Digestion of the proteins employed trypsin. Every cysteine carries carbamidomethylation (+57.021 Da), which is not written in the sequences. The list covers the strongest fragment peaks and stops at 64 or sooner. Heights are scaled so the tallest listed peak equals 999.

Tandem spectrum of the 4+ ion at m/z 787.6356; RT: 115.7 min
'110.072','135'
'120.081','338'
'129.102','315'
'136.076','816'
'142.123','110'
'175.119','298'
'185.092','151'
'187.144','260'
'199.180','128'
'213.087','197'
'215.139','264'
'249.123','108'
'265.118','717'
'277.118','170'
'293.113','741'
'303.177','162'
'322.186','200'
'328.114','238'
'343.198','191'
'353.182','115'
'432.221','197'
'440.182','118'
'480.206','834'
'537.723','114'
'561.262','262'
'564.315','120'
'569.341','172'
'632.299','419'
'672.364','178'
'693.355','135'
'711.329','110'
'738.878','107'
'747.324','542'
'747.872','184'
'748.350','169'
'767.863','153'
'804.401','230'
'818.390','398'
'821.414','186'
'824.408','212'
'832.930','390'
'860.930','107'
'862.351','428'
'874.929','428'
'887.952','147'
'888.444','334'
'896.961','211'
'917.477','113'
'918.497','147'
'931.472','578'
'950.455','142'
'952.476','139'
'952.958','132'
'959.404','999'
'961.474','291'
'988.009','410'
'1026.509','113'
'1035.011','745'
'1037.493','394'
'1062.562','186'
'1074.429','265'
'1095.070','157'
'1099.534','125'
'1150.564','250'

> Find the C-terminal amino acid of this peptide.
Arginine (R)

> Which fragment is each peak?
175.119 y1+ +R
303.177 y2+ +Q
432.221 y3+ +E
561.262 y4+ +E
632.299 y5+ +A
747.324 y6+ +D
862.351 y7+ +D
959.404 y8+ +P
480.206 y8++
1074.429 y9+ +D
537.723 y9++
215.139 b2+ +LT
343.198 b4+ +GA
818.390 b16++
874.929 b17++ +I
931.472 b18++ +L
988.009 b19++ +L
1095.070 b21++ +VD
747.872 y13-H2O++
187.144 a2+
185.092 int(DP-CO)
213.087 int(DP)
328.114 int(DPD)
110.072 immonium H
120.081 immonium F

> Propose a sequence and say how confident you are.
* LTGAIVGHVGDGNFHCILLVDPDDAEEQR (confident, 99%)
Further peaks fit a co-eluting peptide: YEFEQGLSEKLSEQELEFR, 3+, precursor 787.71. Ions: b2+ 293.113, y2+ 322.186, b3+ 440.182, y4+ 564.315, y5+ 693.355, y6+ 821.414, y7+ 950.455, y8+ 1037.493